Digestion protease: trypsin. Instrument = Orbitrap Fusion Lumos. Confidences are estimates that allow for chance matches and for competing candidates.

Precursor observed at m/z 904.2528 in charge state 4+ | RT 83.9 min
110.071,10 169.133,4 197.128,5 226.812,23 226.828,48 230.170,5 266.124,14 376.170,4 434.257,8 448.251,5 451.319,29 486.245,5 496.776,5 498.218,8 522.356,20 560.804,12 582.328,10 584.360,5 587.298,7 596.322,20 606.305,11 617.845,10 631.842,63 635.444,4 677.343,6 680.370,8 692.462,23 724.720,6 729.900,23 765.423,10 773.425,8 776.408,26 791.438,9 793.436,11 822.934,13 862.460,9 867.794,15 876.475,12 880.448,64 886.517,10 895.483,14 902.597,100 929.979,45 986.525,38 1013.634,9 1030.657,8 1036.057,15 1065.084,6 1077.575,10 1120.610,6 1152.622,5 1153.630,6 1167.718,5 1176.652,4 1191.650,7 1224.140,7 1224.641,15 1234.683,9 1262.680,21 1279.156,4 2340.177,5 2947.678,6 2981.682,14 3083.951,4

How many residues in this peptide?
A total of 28 residues.

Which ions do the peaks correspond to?
y1 (451.32), y2 (522.36), y3 (635.44), y4 (692.46), y6 (902.60), y7 (1030.66), y8 (1167.72), y8^2 (584.36), b5^2 (448.25), b6^2 (496.78), b7 (1120.61), b7^2 (560.80), b8 (1191.65), b8^2 (596.32), b9 (1262.68), b9^2 (631.84), b10^2 (680.37), b11^2 (729.90), b12^2 (765.42), b13^2 (822.93), b14^2 (880.45), b15^2 (929.98), b16^2 (986.53), b17^2 (1036.06), b20^2 (1224.14), y7-NH3 (1013.63), b18-H2O^2 (1077.58), a9 (1234.68), PV-CO internal (169.13), PV internal (197.13), QH internal (266.12), PVADD internal (498.22), Imm-H (110.07), b20^2+i (1224.64)

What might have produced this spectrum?
[TMTpro]-GRDVYPQAAPVADDVLVTFQHQPIGLAK[TMTpro] (near certain)

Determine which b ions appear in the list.
b5, b6, b7, b8, b9, b10, b11, b12, b13, b14, b15, b16, b17 and b20.

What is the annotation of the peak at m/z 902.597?
It is y6 at m/z 902.597: the last 6 residues (PIGLAK), charge 1+.